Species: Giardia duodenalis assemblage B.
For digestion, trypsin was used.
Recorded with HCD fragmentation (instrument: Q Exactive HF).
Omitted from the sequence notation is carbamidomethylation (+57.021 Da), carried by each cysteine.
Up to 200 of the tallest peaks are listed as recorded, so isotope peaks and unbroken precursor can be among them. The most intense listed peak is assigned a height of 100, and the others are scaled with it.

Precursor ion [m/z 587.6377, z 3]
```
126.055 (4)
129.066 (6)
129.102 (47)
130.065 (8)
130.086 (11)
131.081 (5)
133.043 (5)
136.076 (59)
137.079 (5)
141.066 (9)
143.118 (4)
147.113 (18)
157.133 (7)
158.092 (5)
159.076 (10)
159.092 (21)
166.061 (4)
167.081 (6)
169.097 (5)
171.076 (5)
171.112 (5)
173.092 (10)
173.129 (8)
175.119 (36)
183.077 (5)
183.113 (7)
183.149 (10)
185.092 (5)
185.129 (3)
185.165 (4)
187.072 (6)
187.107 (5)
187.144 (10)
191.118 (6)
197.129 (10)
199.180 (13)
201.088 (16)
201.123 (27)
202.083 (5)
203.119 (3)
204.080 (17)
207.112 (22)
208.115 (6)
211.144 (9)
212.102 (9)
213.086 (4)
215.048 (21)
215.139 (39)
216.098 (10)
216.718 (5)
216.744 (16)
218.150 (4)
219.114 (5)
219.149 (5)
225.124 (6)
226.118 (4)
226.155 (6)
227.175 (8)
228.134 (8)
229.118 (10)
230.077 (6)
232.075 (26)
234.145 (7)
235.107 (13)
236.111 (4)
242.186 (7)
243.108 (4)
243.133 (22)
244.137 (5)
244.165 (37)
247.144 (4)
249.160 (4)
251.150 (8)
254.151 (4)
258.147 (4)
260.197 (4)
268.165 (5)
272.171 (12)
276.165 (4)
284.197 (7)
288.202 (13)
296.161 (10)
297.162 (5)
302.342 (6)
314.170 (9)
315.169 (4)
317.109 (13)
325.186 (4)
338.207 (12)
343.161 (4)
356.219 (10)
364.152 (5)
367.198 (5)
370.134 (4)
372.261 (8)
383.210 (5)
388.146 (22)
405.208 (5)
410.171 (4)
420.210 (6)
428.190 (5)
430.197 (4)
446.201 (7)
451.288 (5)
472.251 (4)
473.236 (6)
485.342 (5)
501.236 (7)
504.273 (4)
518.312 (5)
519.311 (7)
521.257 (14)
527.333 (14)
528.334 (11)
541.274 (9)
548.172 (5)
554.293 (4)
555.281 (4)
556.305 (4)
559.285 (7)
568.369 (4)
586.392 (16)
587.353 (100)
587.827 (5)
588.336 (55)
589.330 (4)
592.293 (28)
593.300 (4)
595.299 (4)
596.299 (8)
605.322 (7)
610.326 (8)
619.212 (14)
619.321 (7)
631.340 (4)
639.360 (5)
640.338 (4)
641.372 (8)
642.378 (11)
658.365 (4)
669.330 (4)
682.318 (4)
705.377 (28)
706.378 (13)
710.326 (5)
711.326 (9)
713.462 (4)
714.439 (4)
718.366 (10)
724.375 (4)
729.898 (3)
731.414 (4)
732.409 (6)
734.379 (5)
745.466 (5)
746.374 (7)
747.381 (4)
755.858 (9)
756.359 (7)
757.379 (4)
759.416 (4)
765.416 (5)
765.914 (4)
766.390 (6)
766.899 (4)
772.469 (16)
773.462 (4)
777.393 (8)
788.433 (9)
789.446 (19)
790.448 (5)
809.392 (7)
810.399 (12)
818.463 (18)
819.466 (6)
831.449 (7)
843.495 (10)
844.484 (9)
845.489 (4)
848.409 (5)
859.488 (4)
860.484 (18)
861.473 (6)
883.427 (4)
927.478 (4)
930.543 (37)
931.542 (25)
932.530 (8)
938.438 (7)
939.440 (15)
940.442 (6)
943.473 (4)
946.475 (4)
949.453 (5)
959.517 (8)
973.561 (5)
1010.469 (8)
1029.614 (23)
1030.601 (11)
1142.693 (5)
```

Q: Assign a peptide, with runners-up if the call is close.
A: ACASNDIVSAWTLKPK
Probability: 0.99

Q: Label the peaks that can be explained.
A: 129.10 y1-18, 244.17 y2, 930.54 y8, 232.08 b2, 1029.61 y9, 159.09 Imm-W, 147.11 y1, 204.08 a2, 772.47 y6, 619.21 b6, 130.09 y1-17, 372.26 y3, 226.16 y2-18, 765.42 y14^2, 133.04 Imm-C(cam), 1142.69 y10, 485.34 y4, 765.91 y14^2 13C, 729.90 y13^2
Probably co-isolated: EILLLATGESK, charge 2, m/z 587.34; its peaks: 234.15 y2, 243.13 b2, 356.22 b3, 420.21 y4, 521.26 y5, 592.29 y6, 705.38 y7, 818.46 y8, 931.54 y9